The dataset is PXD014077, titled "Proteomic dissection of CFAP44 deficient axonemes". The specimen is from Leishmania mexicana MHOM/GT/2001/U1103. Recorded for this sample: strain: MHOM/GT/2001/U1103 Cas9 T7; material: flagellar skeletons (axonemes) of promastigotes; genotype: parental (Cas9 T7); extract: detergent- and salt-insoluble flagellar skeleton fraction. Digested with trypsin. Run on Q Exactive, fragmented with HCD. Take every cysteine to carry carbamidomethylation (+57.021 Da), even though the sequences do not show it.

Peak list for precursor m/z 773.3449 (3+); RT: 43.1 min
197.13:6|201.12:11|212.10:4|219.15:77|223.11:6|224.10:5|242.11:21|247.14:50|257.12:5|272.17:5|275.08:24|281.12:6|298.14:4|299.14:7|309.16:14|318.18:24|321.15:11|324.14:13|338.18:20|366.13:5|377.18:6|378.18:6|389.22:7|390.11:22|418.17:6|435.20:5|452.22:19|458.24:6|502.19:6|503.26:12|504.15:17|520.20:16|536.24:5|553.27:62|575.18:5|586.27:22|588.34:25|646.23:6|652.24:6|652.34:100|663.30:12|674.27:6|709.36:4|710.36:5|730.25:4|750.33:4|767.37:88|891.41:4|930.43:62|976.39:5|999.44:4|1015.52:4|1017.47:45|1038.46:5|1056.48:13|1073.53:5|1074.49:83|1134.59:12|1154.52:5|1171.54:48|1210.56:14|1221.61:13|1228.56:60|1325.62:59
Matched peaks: 201.12 -> int(VT); 212.10 -> int(GPG); 219.15 -> a2; 224.10 -> int(PGS-H2O); 242.11 -> int(PGS); 247.14 -> b2; 257.12 -> int(AAN); 275.08 -> int(NC); 299.14 -> int(GPGS); 309.16 -> int(PGPG); 318.18 -> b3; 321.15 -> y2-NH3; 338.18 -> y2; 366.13 -> int(SYD); 389.22 -> b4; 390.11 -> int(CND); 435.20 -> y3-NH3; 452.22 -> y3; 503.26 -> b5; 504.15 -> int(NCND); 520.20 -> int(PGSYD); 536.24 -> y4-NH3; 553.27 -> y4; 586.27 -> y10^2; 652.34 -> y5; 750.33 -> y6-NH3; 767.37 -> y6; 930.43 -> y7; 976.39 -> b9-NH3; 1017.47 -> y8; 1056.48 -> y9-H2O; 1074.49 -> y9; 1171.54 -> y10; 1210.56 -> y11-H2O; 1228.56 -> y11; 1325.62 -> y12
Interpretation: FVAANCNDTPGPGSYDVTNYR
Estimated confidence: 0.99
Not ruled out: nothing close
Modified residues: only the fixed ones
Mass error: +2.5 ppm
Cleavages seen: 15 of 20
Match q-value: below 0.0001
Source protein: Sperm-tail PG-rich repeat (LMXM_34_3925, E9B6S0)
Protein positions: 89-109
Taxon: Leishmania mexicana
Observed mass: 2317.013 Da